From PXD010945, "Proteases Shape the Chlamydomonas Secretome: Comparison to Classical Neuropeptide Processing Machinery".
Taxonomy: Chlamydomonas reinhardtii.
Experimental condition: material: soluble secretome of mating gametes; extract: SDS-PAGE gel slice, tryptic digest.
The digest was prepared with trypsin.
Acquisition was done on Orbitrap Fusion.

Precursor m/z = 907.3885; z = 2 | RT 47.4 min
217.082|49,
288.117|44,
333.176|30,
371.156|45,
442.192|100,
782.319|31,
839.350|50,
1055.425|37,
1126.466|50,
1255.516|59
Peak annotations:
- y3, 333.176
- y7, 782.319
- y8, 839.350
- y10, 1055.425
- y11, 1126.466
- y12, 1255.516
- b2, 217.082
- b3, 288.117
- b4-H2O, 371.156
- b5-H2O, 442.192
Top hit: SEATAVEASEGGDNYDAK
Certainty: fairly high, 90%
Precursor error: -1.4 ppm
Matched intensity: 100%
Backbone bonds with an ion: 8 of 17
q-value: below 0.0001
Species: Chlamydomonas reinhardtii
Order not shown by the fragments: S1-E2, T4-V6, S9-E10, G12-Y15, D16-K18